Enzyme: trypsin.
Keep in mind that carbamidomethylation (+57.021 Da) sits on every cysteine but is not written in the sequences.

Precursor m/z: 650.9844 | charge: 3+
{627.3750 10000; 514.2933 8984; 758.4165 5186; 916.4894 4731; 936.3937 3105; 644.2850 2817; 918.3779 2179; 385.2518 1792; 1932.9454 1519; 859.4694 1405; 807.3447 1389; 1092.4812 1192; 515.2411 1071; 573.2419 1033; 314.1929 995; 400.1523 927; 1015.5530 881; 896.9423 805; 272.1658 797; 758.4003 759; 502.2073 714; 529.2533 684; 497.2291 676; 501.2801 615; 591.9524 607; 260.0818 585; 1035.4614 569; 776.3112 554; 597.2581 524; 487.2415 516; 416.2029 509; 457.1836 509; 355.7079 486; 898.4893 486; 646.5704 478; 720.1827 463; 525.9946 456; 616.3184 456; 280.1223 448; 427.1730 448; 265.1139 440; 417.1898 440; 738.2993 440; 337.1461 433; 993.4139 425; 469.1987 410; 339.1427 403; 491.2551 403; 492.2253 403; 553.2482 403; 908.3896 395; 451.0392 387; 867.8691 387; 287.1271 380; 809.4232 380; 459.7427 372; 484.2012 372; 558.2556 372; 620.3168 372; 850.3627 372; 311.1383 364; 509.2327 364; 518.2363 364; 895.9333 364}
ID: AAGSDLEYEVGTMIEIPR (0.99)
Modified residues: none | Calculated mass: 1949.9404 Da | Error: -4.6 ppm | Residues whose order the peaks leave open: A1-L6, P17-R18
Fragment matches:
272.1658  y2
314.1929  y5++
385.2518  y3
497.2291  b6-H2O
514.2933  y4
515.2411  b6
627.3750  y5
644.2850  b7
758.4165  y6
807.3447  b8
859.4694  y7
895.9333  y16-H2O++
898.4893  y8-H2O
908.3896  a9
916.4894  y8
918.3779  b9-H2O
936.3937  b9
1015.5530  y9
1035.4614  b10
1092.4812  b11